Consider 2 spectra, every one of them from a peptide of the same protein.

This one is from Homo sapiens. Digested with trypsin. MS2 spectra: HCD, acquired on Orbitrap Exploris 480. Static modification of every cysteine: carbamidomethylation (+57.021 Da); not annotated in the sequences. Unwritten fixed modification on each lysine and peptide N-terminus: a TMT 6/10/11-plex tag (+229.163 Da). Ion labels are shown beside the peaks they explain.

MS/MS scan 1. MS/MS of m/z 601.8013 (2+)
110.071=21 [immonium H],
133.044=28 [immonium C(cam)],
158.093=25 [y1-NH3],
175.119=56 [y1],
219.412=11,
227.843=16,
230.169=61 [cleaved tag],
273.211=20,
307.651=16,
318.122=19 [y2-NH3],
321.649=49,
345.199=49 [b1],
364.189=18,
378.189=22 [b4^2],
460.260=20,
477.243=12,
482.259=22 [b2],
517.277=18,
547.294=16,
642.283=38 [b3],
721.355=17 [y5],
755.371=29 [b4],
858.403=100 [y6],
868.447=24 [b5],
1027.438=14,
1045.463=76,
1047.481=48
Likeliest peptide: DHCLLCR
Confidence: almost certain

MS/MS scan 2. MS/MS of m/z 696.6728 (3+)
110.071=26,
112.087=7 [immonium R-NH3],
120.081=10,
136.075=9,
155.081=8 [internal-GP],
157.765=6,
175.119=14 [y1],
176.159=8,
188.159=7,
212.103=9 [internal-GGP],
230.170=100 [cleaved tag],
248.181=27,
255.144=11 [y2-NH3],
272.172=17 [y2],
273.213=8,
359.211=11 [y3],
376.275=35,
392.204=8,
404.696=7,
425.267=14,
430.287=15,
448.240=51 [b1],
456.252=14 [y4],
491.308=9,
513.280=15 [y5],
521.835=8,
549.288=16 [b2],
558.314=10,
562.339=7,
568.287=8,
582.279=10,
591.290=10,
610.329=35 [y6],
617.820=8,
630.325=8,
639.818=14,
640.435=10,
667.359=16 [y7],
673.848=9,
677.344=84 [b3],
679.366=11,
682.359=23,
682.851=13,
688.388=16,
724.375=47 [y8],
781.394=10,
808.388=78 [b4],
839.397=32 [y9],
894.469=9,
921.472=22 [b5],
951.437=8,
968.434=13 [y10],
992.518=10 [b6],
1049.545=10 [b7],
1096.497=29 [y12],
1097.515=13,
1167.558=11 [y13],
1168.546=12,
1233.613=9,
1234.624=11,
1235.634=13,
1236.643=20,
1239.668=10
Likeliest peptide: W[Dioxidation]TQMLAGAEDGGPGPSPR
Confidence: highly likely

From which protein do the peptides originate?
Multiple epidermal growth factor-like domains protein 8 (MEGF8, Q7Z7M0).